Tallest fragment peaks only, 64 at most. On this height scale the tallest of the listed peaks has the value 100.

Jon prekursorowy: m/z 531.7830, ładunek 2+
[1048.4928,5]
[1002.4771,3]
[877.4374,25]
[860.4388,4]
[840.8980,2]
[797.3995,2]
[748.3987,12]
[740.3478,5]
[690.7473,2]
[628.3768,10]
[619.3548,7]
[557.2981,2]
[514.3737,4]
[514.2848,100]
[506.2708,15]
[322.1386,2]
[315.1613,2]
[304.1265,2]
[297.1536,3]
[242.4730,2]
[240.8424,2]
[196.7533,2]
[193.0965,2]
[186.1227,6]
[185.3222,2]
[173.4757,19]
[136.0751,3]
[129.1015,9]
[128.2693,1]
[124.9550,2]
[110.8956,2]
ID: GKEELPSFR (99%)
Mods: none | Elemental formula: C47H75N13O15 | Intensity explained: 28% | Bond coverage: 4 of 8 | Protein: mRNA cleavage and polyadenylation specificity factor complex associated protein (ppn1, B6K4E4) | Position in protein: 529-537 | Residues the ladder does not order: G1-K2, P6-R9
Annotated peaks:
  506.27 y(4)
  619.35 y(5)
  748.40 y(6)
  877.44 y(7)
  186.12 b(2)
  315.16 b(3)
  557.30 b(5)
  297.15 b(3)-H2O

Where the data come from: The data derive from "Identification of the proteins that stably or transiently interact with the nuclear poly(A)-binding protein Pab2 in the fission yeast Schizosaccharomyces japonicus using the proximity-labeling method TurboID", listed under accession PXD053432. Organism of origin: Schizosaccharomyces japonicus. Recorded for this sample: material: vegetative cells; genotype: Pab2-TurboID fusion; treatment: bait: Pab2-TurboID proximity labeling; extract: streptavidin enrichment of biotinylated proteins. Proteolysis: trypsin. Measured on Orbitrap Fusion (HCD).